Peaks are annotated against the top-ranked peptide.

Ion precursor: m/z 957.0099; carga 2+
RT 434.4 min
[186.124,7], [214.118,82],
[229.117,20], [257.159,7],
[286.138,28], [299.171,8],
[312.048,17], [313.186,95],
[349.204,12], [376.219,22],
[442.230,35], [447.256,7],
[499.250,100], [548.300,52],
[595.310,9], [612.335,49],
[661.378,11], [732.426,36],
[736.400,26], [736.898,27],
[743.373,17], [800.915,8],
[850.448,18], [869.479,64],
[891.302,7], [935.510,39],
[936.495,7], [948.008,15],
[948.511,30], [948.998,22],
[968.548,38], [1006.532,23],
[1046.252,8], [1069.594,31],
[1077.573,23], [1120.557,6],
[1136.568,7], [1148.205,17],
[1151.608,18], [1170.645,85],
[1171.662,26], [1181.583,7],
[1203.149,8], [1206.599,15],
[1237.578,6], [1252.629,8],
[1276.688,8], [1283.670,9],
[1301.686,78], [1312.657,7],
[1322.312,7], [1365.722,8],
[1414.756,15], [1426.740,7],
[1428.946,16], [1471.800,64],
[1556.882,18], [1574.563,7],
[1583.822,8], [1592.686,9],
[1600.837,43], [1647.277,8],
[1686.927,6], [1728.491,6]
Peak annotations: 376.219 (y3+ +TQK); 447.256 (y4+ +A); 548.300 (y5+ +T); 661.378 (y6+ +I); 732.426 (y7+ +A); 869.479 (y8+ +H); 968.548 (y9+ +V); 1069.594 (y10+ +T); 1170.645 (y11+ +T); 1301.686 (y12+ +M); 1414.756 (y13+ +L); 1471.800 (y14+ +G); 736.400 (y14++); 1600.837 (y15+ +E); 800.915 (y15++); 850.448 (y16++ +V); 214.118 (b2+ +[Carbamyl]-GI); 313.186 (b3+ +V); 442.230 (b4+ +E); 499.250 (b5+ +G); 612.335 (b6+ +L); 743.373 (b7+ +M); 1181.583 (b11+); 1252.629 (b12+ +A); 1365.722 (b13+ +I); 257.159 (y2-H2O+); 1283.670 (y12-H2O+); 1583.822 (y15-NH3+); 186.124 (a2+); 948.008 (prec-H2O++); 948.511 (prec-NH3++); 229.117 (internal VE); 286.138 (internal VEG); 736.898 (y14++ isotope)
Candidate peptides:
1) [Carbamyl]-GIVEGLMTTVHAITATQK, probability 0.99
Mods: carbamylation on the N-terminus; Mass error: -1.9 ppm; Matched intensity: 75%; Cleavages seen: 14 of 17; Protein match: Glyceraldehyde-3-phosphate dehydrogenase (GAPDH, P04406); Protein's organism: Homo sapiens; Precursor neutral mass: 1912.005 Da; Stretches of unproven order: G1-I2, T16-K18

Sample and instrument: The sample was prepared from Homo sapiens. The sample: material: cell lysate tryptic digest; method: 1D RP UHPLC-MS/MS, 480 min gradient. Precursors were fragmented using HCD.